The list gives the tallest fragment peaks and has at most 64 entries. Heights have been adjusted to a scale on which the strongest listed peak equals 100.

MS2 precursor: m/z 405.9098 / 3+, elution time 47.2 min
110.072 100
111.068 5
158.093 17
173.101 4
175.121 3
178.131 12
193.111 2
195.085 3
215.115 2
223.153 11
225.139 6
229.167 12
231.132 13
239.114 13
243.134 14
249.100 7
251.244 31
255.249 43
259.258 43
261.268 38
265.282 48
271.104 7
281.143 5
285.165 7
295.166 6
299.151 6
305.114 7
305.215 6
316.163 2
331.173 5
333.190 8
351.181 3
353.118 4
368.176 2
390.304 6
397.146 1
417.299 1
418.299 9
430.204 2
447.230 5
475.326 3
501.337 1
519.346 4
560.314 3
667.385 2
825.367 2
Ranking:
* [TMTpro]-LTHINTGR | firm, 99%
Molecular formula: C46[13C]7H91N15[15N]2O15 | Calculated monoisotopic mass: 1214.7056 Da | Error: +1.6 ppm | Backbone bonds with an ion: 6 of 7
Peak assignments: 110.072: imm H, 158.093: y1-NH3, 175.121: y1, 215.115: y2-NH3, 305.215: tag ion, 316.163: y3-NH3, 333.190: y3, 390.304: a1, 418.299: b1, 430.204: y4-NH3, 447.230: y4, 501.337: b2-H2O, 519.346: b2, 560.314: y5

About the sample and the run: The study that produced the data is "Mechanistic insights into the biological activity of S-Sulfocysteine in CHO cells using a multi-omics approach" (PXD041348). Species: Cricetulus griseus. Sample details: run type: fraction series; strain: CHO-K1 GS; material: cells; extract: tryptic peptides, high pH reversed-phase fraction; fraction: fraction 3. Digestion enzyme: trypsin. Source instrument: timsTOF Pro.